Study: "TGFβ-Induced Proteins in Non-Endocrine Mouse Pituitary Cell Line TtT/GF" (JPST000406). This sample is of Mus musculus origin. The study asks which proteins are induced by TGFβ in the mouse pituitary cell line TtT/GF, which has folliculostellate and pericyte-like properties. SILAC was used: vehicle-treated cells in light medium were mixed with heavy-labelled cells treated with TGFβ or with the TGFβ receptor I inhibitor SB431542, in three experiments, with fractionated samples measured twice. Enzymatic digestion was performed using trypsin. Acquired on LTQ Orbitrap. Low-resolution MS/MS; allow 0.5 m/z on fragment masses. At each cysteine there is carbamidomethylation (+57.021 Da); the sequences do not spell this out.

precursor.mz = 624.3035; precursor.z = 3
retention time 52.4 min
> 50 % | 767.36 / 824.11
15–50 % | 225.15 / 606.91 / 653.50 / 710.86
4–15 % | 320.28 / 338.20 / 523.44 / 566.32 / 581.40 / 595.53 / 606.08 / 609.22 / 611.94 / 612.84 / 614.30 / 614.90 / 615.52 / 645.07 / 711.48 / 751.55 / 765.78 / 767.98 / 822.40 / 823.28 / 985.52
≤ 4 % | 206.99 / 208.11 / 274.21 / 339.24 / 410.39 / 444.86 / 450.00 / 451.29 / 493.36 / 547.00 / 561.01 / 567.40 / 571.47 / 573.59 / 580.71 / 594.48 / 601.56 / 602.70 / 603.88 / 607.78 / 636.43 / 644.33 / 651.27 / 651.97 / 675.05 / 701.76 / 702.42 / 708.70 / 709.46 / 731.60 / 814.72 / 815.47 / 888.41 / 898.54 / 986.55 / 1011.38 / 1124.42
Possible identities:
  SHLLDCCPHDILAGTR(+6) | 99%
Mods: a heavy SILAC label on R16 | Molecular formula: C71[13C]6H125N25O25S2 | Calculated mass: 1869.8921 Da | Precursor mass error: -1.8 ppm | Intensity explained: 48% | Protein's organism: Mus musculus | Order not shown by the fragments: P8-H9, A13-R16
Annotation: y4 410.39 | y5 523.44 | y6 636.43 | y7 751.55 | y9 985.52 | y11++ 653.50 | y12++ 710.86 | y14++ 824.11 | y15+++ 595.53 | b2 225.15 | b3 338.20 | b4 451.29 | b5 566.32 | b11++ 675.05 | b12++ 731.60 | y11-H2O++ 644.33 | b3-H2O 320.28 | b5 isotope 567.40 | y9 isotope 986.55